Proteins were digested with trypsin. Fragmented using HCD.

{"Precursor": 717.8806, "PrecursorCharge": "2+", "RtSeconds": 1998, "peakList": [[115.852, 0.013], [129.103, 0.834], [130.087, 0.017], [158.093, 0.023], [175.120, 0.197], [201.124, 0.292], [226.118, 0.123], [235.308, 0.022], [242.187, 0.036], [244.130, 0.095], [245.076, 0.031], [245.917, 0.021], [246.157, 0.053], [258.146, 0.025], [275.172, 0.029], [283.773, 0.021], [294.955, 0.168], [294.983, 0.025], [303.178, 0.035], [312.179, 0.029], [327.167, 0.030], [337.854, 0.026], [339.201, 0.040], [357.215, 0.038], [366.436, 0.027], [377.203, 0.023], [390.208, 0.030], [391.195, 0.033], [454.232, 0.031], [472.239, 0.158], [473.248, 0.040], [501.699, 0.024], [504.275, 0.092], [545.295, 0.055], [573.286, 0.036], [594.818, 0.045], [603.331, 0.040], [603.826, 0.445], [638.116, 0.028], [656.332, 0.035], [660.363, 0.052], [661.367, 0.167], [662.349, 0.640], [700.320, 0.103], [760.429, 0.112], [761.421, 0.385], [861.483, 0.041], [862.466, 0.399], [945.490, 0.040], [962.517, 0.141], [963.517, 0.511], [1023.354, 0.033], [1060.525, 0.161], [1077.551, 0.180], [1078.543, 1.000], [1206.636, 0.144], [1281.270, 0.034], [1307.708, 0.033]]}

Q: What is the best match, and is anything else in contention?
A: DIKDTTVGTLSQ(deam)R 0.99

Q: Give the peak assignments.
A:
| m/z | ion |
|---|---|
| 158.093 | y1-NH3 |
| 175.120 | y1 |
| 201.124 | a2 |
| 242.187 | IK internal |
| 244.130 | KD internal |
| 258.146 | TVG internal |
| 339.201 | b3-H2O |
| 357.215 | b3 |
| 391.195 | y3 |
| 454.232 | b4-H2O |
| 472.239 | b4 |
| 504.275 | y4 |
| 545.295 | a5 |
| 573.286 | b5 |
| 594.818 | y11-H2O^2+ |
| 603.826 | y11^2+ |
| 656.332 | b6-H2O |
| 660.363 | y12^2+ |
| 662.349 | y6 |
| 761.421 | y7 |
| 862.466 | y8 |
| 963.517 | y9 |
| 1060.525 | y10-H2O |
| 1078.543 | y10 |
| 1206.636 | y11 |

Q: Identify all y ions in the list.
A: y1, y3, y4, y6, y7, y8, y9, y10, y11 and y12.